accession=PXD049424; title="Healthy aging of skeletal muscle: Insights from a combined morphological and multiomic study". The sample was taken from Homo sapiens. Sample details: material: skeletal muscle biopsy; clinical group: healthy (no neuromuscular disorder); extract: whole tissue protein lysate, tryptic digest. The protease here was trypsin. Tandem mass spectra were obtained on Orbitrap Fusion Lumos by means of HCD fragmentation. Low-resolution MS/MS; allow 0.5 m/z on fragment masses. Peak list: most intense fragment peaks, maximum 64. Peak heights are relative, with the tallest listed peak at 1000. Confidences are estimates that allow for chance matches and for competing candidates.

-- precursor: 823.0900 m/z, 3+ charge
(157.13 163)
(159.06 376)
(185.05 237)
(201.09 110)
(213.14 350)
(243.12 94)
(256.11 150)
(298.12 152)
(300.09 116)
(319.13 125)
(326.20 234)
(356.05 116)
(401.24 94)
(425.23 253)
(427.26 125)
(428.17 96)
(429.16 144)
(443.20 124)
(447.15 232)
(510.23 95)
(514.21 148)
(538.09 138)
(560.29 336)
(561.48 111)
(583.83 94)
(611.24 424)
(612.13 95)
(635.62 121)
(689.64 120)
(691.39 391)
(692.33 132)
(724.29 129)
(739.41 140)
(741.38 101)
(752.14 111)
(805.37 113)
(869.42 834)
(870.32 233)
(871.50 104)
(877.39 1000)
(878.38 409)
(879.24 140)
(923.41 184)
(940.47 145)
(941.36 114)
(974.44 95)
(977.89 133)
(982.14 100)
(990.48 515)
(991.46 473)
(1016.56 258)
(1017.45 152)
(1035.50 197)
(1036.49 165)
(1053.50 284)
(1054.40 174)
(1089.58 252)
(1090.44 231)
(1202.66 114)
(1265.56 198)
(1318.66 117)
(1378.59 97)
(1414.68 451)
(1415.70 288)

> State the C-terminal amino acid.
The residue is lysine (K).

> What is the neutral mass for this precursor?
Evaluating 3 × (m/z − 1.00728) gives 2466.248 Da.

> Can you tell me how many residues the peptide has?
Residues: 22.

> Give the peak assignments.
319.13 -> y3, 447.15 -> y4, 560.29 -> y5, 691.39 -> y6, 877.39 -> y7, 990.48 -> y8, 1089.58 -> y9, 1202.66 -> y10, 1414.68 -> y12, 977.89 -> y17++, 185.05 -> b2, 256.11 -> b3, 514.21 -> b5, 611.24 -> b6, 940.47 -> b9, 1053.50 -> b10, 1265.56 -> b12, 1378.59 -> b13, 429.16 -> y4-H2O, 923.41 -> b9-NH3, 1035.50 -> b10-H2O, 157.13 -> a2, 739.41 -> b7 or b14++, 159.06 -> imm. W, 561.48 -> y5 isotope, 612.13 -> b6 isotope, 692.33 -> y6 isotope, 878.38 -> y7 isotope, 1054.40 -> b10 isotope, 1415.70 -> y12 isotope

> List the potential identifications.
  ALAEEPQNSLPDIVIWMLQGDK (99%)

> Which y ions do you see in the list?
y3, y4, y5, y6, y7, y8, y9, y10, y12 and y17.

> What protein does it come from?
Dysferlin (DYSF, O75923), residues 781 to 802.

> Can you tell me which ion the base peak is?
Assignment for m/z 877.39: y7, i.e. the last 7 residues (WMLQGDK), charge 1+.